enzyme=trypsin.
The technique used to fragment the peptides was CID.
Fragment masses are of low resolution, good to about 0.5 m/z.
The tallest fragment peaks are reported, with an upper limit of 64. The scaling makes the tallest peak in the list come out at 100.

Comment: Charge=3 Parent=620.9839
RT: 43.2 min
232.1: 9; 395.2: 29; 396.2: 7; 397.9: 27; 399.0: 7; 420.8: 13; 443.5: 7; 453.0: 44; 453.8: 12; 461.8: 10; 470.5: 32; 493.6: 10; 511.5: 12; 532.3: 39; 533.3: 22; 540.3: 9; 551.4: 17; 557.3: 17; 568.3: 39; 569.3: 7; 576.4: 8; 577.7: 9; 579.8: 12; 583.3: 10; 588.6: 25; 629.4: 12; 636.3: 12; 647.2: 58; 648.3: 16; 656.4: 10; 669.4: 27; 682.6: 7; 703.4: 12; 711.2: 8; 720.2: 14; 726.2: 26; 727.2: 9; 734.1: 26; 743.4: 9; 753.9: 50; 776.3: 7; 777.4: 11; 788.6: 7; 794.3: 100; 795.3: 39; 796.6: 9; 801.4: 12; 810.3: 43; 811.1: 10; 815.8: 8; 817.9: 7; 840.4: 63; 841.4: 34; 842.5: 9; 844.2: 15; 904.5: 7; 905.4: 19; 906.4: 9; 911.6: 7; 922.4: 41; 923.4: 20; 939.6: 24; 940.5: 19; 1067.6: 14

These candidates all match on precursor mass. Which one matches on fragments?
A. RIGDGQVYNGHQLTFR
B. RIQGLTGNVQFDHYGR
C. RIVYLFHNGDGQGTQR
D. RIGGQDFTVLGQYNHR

B, peptide RIQGLTGNVQFDHYGR. Matched fragment ions of the b and y series: 6 for A, 22 for B, 5 for C and 4 for D.

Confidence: 99%
Peak assignments:
y2	232.1
y3	395.2
y3 isotope	396.2
y6++	397.9
b8++	420.8
b9++	470.5
y8++	511.5
y4	532.3
b5 or y9++	568.3
y5	647.2
y5 isotope	648.3
b12-H2O++	656.4
b6	669.4
b13++	734.1
y6-H2O	776.3
y6	794.3
y6 isotope	795.3
y14++	796.6
b8	840.4
b8 isotope	841.4
y7-H2O	904.5
y7-NH3	905.4
y7-NH3 isotope	906.4
a9	911.6
y7	922.4
y7 isotope	923.4
b9	939.6
b9 isotope	940.5
b10	1067.6